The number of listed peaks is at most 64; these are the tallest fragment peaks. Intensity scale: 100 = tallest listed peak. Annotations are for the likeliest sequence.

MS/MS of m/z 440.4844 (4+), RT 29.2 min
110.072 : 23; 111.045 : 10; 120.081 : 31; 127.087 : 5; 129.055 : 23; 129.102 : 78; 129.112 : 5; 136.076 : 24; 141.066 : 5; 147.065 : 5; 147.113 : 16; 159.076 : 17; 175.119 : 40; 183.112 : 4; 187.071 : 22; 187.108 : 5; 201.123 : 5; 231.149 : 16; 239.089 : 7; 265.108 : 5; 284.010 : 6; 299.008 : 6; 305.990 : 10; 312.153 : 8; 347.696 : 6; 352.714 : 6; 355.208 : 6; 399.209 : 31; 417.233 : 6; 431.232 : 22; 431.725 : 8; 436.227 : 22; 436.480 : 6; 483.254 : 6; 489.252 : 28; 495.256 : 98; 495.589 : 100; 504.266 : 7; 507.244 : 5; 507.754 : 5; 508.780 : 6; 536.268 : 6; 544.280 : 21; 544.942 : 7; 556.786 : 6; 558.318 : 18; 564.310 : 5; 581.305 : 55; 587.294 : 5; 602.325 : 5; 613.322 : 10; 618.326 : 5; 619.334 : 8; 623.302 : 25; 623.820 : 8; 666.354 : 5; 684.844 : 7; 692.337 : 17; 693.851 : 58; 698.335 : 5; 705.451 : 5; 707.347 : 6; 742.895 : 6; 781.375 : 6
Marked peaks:
| m/z | ion |
|---|---|
| 110.07 | imm H |
| 120.08 | imm F |
| 175.12 | y(1) |
| 312.15 | y(5)^2 |
| 355.21 | b(3)-H2O |
| 399.21 | y(3) |
| 436.23 | precursor-NH3^4 |
| 436.48 | precursor-NH3^4 isotope |
| 483.25 | b(13)^3 |
| 495.26 | y(13)^3 |
| 495.59 | y(13)^3 isotope |
| 536.27 | y(4) |
| 544.28 | y(14)^3 |
| 619.33 | internal-PPRGPN |
| 623.30 | y(5) |
| 684.84 | y(12)-H2O^2 |
| 693.85 | y(12)^2 |
Rank 1: KFPPRGPNLESHSHR
Confidence: very strong, 99%
Chemical formula: C77H119N27O21
Theoretical neutral mass: 1757.9074 Da
Precursor mass error: +0.6 ppm
Explained intensity: 47%
Bond coverage: 8 of 14
Protein: Chromobox protein homolog 7 (CBX7, O95931)
Residues: 155-169
Taxon: Homo sapiens
Order not shown by the fragments: P4-E10

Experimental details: Sample from Homo sapiens. Proteins were digested with trypsin. For these spectra the fragmentation method was HCD.